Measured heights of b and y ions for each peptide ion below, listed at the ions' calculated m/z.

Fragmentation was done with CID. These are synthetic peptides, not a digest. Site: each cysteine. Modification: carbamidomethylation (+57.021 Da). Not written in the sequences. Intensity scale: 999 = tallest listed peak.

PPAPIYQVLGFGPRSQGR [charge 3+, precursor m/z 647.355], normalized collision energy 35
195.113	15	b2
224.119	1	y4^2
232.140	2	y2
266.150	48	b3
302.170	1	y5^2
350.696	4	y6^2
360.199	5	y3
363.203	6	b4
379.207	16	y7^2
447.231	11	y4
452.741	7	y8^2
476.287	12	b5
481.252	35	y9^2
537.794	36	y10^2
587.328	48	y11^2
603.332	11	y5
639.350	32	b6
651.357	26	y12^2
700.385	3	y6
747.417	12	b14^2
757.406	7	y7
767.409	17	b7
790.933	24	b15^2
837.957	999	y15^2
854.962	9	b16^2
866.477	26	b8
883.473	14	b17^2
904.475	4	y8
961.496	3	y9
979.561	5	b9
1036.583	8	b10
1074.580	2	y10
1173.649	1	y11
1183.651	1	b11
1240.672	1	b12
1301.707	1	y12
1337.725	1	b13
1464.771	1	y13

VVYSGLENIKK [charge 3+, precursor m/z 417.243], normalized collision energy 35
147.113	1	y1
199.144	76	b2
275.208	1	y2
316.192	1	y5^2
362.207	4	b3
372.734	1	y6^2
388.292	1	y3
401.245	16	y7^2
444.761	32	y8^2
449.239	2	b4
502.335	5	y4
506.261	1	b5
526.293	999	y9^2
575.827	83	y10^2
619.345	1	b6
631.377	2	y5
744.461	1	y6
748.388	1	b7
801.483	2	y7
862.430	1	b8
888.515	1	y8
975.515	1	b9

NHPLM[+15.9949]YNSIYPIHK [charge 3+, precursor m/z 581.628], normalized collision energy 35
175.085	3	b3^2
199.132	6	y3^2
231.627	3	b4^2
247.658	27	y4^2
252.109	238	b2
284.172	55	y2
305.144	27	b5^2
329.190	91	y5^2
349.162	7	b3
385.732	54	y6^2
386.676	19	b6^2
397.256	32	y3
429.248	98	y7^2
443.697	76	b7^2
462.246	46	b4
486.269	55	y8^2
487.213	317	b8^2
494.309	469	y4
543.755	126	b9^2
567.801	60	y9^2
609.281	228	b5
625.287	94	b10^2
641.318	26	y10^2
657.372	977	y5
673.814	29	b11^2
697.860	15	y11^2
730.356	15	b12^2
746.387	999	y12^2
770.456	232	y6
772.345	131	b6
798.885	220	b13^2
814.916	6	y13^2
857.488	243	y7
886.388	102	b7
971.531	31	y8
973.420	135	b8
1086.504	61	b9
1134.594	11	y9
1249.567	21	b10
1346.620	3	b11
1459.704	4	b12

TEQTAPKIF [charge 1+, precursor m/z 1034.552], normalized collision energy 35
359.156	21	b3
407.265	26	y3
460.204	12	b4
504.318	719	y4
531.241	131	b5
575.355	63	y5
628.294	14	b6
676.403	65	y6
756.389	56	b7
804.461	67	y7
869.473	999	b8
933.504	9	y8

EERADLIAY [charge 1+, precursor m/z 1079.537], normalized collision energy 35
366.202	4	y3
415.194	82	b3
479.286	3	y4
486.231	43	b4
594.313	3	y5
601.258	823	b5
665.350	4	y6
714.342	185	b6
821.452	441	y7
827.426	194	b7
898.463	412	b8
950.494	999	y8

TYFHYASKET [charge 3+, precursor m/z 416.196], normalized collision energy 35
120.066	1	y1
232.621	1	y4^2
249.108	2	y2
265.118	121	b2
268.140	7	y5^2
275.126	5	b4^2
349.671	20	y6^2
356.658	6	b5^2
377.203	4	y3
392.177	10	b6^2
412.187	1	b3
418.201	1	y7^2
435.693	1	b7^2
464.235	22	y4
491.735	999	y8^2
499.740	5	b8^2
535.272	22	y5
549.246	12	b4
564.261	35	b9^2
573.267	147	y9^2
698.336	58	y6
712.309	3	b5
783.346	1	b6
835.394	2	y7
870.378	1	b7
998.473	1	b8

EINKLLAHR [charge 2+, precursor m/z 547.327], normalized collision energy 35
175.119	477	y1
243.134	307	b2
243.140	307	b4^2
305.195	69	y5^2
312.178	220	y2
356.224	116	b6^2
357.177	138	b3
369.243	132	y6^2
383.215	370	y3
426.264	475	y7^2
460.272	126	b8^2
482.806	242	y8^2
485.272	250	b4
496.299	999	y4
598.356	210	b5
609.383	467	y5
711.440	128	b6
737.478	211	y6
782.477	92	b7
851.521	295	y7
919.536	320	b8
964.605	23	y8

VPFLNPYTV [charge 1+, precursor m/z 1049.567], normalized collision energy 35
344.197	69	b3
382.197	8	y3
457.281	73	b4
479.250	259	y4
571.324	999	b5
593.293	171	y5
668.377	49	b6
706.377	51	y6
831.440	243	b7
853.445	29	y7
932.488	283	b8
950.498	190	y8

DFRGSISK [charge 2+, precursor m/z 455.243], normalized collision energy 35
147.113	22	y1
217.634	1	y4^2
234.145	39	y2
246.145	1	y5^2
263.103	2	b2
282.132	1	b5^2
324.195	11	y6^2
338.674	1	b6^2
347.229	4	y3
382.190	89	b7^2
397.730	999	y7^2
419.204	10	b3
434.261	2	y4
476.225	2	b4
491.282	17	y5
563.257	8	b5
647.383	7	y6
676.341	92	b6
763.373	106	b7

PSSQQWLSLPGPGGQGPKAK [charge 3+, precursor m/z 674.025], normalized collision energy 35
218.150	15	y2
272.124	8	b3
343.203	11	y7^2
346.245	5	y3
371.714	8	y8^2
400.183	40	b4
420.240	143	y9^2
443.298	22	y4
448.751	136	y10^2
497.277	999	y11^2
500.319	102	y5
528.241	77	b5
553.819	106	y12^2
597.336	106	y13^2
628.378	22	y6
653.878	61	y14^2
685.399	27	y7
714.321	65	b6
742.421	29	y8
746.917	57	y15^2
810.946	55	y16^2
827.405	56	b7
839.473	121	y9
874.976	47	y17^2
896.495	338	y10
901.963	8	b18^2
914.437	115	b8
918.492	181	y18^2
993.548	516	y11
1027.521	153	b9
1106.632	12	y12
1124.573	2	b10
1181.595	23	b11
1193.664	20	y13
1306.748	2	y14
1335.669	1	b13
1520.749	1	b15

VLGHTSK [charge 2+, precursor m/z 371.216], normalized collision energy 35
147.113	9	y1
204.124	1	b4^2
213.160	206	b2
234.145	16	y2
236.629	4	y4^2
265.140	35	y5^2
270.181	12	b3
298.164	1	b6^2
321.682	135	y6^2
335.193	29	y3
407.240	18	b4
472.251	22	y4
508.288	14	b5
529.273	999	y5
595.320	16	b6
642.357	138	y6

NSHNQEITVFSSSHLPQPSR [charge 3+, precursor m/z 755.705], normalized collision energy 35
227.096	9	b4^2
244.135	26	y4^2
339.141	5	b3
349.203	7	y6^2
359.204	80	y3
412.188	24	b7^2
453.184	40	b4
461.249	31	y8^2
487.262	29	y4
504.765	65	y9^2
512.246	167	b9^2
548.281	54	y10^2
581.243	53	b5
584.315	999	y5
621.815	32	y11^2
629.297	27	b11^2
671.349	30	y12^2
697.399	252	y6
710.285	272	b6
716.329	29	b13^2
721.873	209	y13^2
784.858	207	b14^2
823.369	101	b7
834.458	172	y7
841.400	338	b15^2
842.936	141	y15^2
906.966	177	y16^2
921.490	86	y8
924.417	76	b8
953.956	120	b17^2
963.987	736	y17^2
1002.482	45	b18^2
1008.522	83	y9
1023.485	81	b9
1095.554	67	y10
1170.554	26	b10
1242.623	93	y11
1257.586	29	b11
1341.691	23	y12
1344.618	9	b12
1431.650	4	b13
1681.793	19	b15

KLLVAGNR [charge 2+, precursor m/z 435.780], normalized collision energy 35
175.119	999	y1
209.114	17	y4^2
242.186	82	b2
263.192	21	b5^2
289.162	64	y2
315.190	581	y6^2
346.183	41	y3
348.724	68	b7^2
355.270	70	b3
371.732	677	y7^2
417.220	627	y4
454.339	65	b4
516.289	255	y5
525.376	116	b5
582.397	46	b6
629.373	144	y6
696.440	899	b7
742.457	65	y7